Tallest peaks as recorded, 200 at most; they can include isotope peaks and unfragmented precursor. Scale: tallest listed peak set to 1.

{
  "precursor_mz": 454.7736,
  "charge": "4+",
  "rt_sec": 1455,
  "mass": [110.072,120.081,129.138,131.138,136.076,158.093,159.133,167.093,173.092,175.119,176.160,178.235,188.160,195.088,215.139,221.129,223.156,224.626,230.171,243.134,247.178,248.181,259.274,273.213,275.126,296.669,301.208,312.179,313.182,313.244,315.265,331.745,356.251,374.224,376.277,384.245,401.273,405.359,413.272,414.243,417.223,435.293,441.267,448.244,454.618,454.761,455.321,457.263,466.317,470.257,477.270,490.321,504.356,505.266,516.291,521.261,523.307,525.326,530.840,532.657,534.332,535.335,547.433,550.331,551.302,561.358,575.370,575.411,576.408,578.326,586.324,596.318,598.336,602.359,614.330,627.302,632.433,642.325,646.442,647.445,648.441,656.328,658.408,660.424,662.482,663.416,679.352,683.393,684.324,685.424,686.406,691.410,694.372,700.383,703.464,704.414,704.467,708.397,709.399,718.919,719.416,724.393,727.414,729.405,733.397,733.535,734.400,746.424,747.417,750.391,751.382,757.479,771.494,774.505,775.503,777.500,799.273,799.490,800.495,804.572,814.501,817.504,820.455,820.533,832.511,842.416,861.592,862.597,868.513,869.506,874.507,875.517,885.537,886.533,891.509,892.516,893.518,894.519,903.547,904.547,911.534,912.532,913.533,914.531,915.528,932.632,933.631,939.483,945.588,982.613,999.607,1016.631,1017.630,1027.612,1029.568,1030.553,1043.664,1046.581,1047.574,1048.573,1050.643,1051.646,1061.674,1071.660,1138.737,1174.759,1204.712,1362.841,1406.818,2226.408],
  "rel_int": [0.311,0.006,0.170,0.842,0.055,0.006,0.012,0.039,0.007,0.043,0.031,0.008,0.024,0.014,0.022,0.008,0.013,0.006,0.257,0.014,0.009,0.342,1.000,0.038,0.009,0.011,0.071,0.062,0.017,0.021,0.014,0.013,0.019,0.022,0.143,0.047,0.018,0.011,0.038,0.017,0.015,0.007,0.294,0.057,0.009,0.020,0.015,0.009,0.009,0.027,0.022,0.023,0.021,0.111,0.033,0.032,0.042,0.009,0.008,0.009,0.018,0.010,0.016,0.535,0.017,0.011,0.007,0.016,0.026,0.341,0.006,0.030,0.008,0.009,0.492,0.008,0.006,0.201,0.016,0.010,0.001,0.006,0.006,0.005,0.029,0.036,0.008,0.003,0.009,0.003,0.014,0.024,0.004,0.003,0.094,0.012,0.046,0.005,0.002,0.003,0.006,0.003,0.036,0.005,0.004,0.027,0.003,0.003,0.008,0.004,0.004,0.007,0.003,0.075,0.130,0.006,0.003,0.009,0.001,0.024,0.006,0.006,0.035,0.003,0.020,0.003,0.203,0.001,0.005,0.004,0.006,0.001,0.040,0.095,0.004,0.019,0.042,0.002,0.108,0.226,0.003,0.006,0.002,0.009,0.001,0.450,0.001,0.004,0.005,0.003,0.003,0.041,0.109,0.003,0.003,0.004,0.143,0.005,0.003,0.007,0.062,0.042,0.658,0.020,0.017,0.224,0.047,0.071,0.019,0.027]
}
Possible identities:
  [TMT6plex]-AM[Oxidation]GHIEAGAK[TMT6plex]K[TMT6plex] (99%)
Theoretical neutral mass: 1815.0645 Da
Explained intensity: 53%
Bonds covered: 10 of 10
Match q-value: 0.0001
Source protein: Glyceraldehyde-3-phosphate dehydrogenase 2 (gapB, O34425)
Observed mass: 1815.065 Da
Order not fixed by the main ion series: none
Explained peaks: y_1 (376.277); y_2 (733.535); y_3 (804.572); y_4 (861.592); y_5 (932.632); y_6 (1061.674); y_7 (1174.759); b_1 (301.208); b_2 (448.244); b_3 (505.266); b_4 (642.325); y_6-H2O (1043.664); b_2-CH4SO (384.245); b_3-CH4SO (441.267); b_4-CH4SO (578.326); b_5-CH4SO (691.410); b_6-CH4SO (820.455); a_1 (273.213); a_3 (477.270); a_4 (614.330); immonium H (110.072); whole tag (230.171); reporter ion (129.138); reporter ion (131.138); y_4 13C (862.597); y_5 13C (933.631)

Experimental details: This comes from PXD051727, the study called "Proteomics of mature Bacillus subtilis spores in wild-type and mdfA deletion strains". The biological material was derived from Bacillus subtilis PY79. Experimental condition: strain: PY79; material: mature spores; extract: high pH reversed-phase peptide fraction; fraction: 5. The proteins had been digested by trypsin. The instrument in this experiment was Orbitrap Fusion.